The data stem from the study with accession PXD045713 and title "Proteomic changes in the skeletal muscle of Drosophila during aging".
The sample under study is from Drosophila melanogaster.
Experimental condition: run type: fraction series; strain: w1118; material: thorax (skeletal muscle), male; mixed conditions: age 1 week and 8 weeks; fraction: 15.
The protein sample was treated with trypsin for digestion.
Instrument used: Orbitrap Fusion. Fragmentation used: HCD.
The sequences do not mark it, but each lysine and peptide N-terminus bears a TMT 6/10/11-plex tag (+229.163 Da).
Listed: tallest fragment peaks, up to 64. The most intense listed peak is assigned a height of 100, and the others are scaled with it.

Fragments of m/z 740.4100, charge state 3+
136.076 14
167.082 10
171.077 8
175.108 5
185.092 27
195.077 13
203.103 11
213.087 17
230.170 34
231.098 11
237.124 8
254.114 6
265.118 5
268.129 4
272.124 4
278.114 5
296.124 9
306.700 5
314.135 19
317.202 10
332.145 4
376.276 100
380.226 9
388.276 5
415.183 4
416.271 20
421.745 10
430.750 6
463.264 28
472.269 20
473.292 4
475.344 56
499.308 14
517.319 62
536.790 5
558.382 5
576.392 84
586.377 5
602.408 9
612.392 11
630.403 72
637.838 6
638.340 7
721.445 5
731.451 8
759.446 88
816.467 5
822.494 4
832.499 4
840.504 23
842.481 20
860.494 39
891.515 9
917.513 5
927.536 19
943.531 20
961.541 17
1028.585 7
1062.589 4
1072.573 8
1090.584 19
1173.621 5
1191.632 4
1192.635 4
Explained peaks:
immonium Y 136.076
int TT-CO 175.108
int TT-H2O 185.092
int TT 203.103
int ET-H2O 213.087
intact tag 230.170
int ET 231.098
int TY-CO 237.124
int TY 265.118
int ETT-H2O 314.135
b1+ 317.202
int ETT 332.145
y1+ 376.276
a2+ 388.276
b2+ 416.271
y2+ 475.344
b3-H2O+ 499.308
b3+ 517.319
y3-H2O+ 558.382
y3+ 576.392
a4+ 602.408
b4-H2O+ 612.392
b4+ 630.403
y4-H2O+ 721.445
a5+ 731.451
b5+ 759.446
y5-H2O+ 822.494
a6+ 832.499
y5+ 840.504
b6-H2O+ 842.481
b6+ 860.494
y6+ 927.536
b7-H2O+ 943.531
b7+ 961.541
y7+ 1028.585
a8+ 1062.589
b8-H2O+ 1072.573
b8+ 1090.584
b9-H2O+ 1173.621
b9+ 1191.632
b9+ 13C 1192.635
Putative peptide: SVTIETTETTSTYTVK
Probability correct: 0.99
Mods: only the fixed ones
Theoretical neutral mass: 2218.1986 Da
Backbone bonds with an ion: 14 of 15
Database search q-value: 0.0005
Organism: Drosophila melanogaster
Precursor neutral mass: 2218.208 Da